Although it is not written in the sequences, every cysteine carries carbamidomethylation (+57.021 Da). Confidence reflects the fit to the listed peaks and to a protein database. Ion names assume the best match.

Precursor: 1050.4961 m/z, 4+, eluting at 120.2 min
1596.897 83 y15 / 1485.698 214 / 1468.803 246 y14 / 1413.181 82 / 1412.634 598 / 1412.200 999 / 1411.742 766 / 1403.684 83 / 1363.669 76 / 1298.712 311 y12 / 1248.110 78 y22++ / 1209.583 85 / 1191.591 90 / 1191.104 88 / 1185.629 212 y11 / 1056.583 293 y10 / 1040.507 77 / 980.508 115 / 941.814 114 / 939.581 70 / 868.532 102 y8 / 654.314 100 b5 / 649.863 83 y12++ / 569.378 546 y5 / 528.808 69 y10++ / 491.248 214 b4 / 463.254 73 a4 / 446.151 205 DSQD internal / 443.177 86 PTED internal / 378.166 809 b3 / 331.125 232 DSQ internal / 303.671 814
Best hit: TEFLYMDSQDFPTEDEQYEAYKAVLEGMNGKPVVVR (prob. 90%)
Modifications: none
Chemical formula: C187H280N44O62S2
Matched intensity: 47%
Measured neutral mass: 4197.955 Da
Residues the ladder does not order: T1-F3, M6-E14, D15-Y21, A23-V24, G27-M28, N29-K31, P32-R36

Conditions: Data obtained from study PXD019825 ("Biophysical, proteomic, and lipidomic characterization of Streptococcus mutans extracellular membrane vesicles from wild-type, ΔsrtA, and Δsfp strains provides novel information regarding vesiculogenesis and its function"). Sample origin: Streptococcus mutans serotype C. The sample: material: cytoplasmic membrane; medium: Terleckyj defined medium; genotype: wild type. Enzyme: trypsin. MS used: Q Exactive HF.